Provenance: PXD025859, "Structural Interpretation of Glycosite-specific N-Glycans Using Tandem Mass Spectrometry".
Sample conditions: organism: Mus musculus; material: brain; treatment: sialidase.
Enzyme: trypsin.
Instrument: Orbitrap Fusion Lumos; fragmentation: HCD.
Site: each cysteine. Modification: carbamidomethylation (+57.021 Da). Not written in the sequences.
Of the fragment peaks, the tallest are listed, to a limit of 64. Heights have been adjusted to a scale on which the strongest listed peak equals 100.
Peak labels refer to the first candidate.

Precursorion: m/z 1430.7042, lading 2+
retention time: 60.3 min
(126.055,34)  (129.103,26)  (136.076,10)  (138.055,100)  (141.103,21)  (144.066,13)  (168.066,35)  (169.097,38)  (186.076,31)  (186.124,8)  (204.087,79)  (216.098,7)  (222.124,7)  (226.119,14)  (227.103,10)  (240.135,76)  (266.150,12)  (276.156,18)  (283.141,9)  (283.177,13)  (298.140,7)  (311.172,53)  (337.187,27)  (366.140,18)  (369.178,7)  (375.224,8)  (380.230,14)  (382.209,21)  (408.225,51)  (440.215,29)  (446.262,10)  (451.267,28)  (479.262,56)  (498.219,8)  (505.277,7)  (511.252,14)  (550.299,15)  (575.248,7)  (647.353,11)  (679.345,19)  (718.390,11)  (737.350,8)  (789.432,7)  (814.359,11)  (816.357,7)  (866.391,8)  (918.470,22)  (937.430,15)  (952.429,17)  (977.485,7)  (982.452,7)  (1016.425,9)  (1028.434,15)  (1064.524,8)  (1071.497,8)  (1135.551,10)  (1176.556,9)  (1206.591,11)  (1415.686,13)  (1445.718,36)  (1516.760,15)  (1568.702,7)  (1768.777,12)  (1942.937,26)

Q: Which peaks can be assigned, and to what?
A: 141.103 a2 | 169.097 b2 | 222.124 b3-H2O | 240.135 b3 | 266.150 internal PAP | 276.156 y2 | 298.140 internal AEP | 311.172 internal APAA | 337.187 b4 | 369.178 internal AAEP | 375.224 y3 | 380.230 a5 | 382.209 internal PAAAA | 408.225 b5 | 440.215 internal PAAAE | 446.262 y4 | 451.267 a6 | 479.262 b6 | 498.219 internal PQ(deam)AEA | 505.277 internal PAPAAP | 647.353 b8 | 718.390 b9 | 789.432 b10 | 918.470 b11 | 977.485 y9 | 1135.551 y11 | 1206.591 y12 | 1415.686 b16 | 1445.718 y15 | 1516.760 y16 | 1942.937 y20

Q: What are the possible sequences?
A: {"APAPAAPAAAEPQ(deam)AEAPAAAASSEQ(deam)SVAVKE": 0.95}

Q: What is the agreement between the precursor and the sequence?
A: By calculation the m/z is 1430.6960, which means an error of +5.7 ppm.

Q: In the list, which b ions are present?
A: b2, b3, b4, b5, b6, b8, b9, b10, b11 and b16.

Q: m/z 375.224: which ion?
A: The peak at m/z 375.224 is assigned to y3, which represents the last 3 residues (VKE), charge 1+.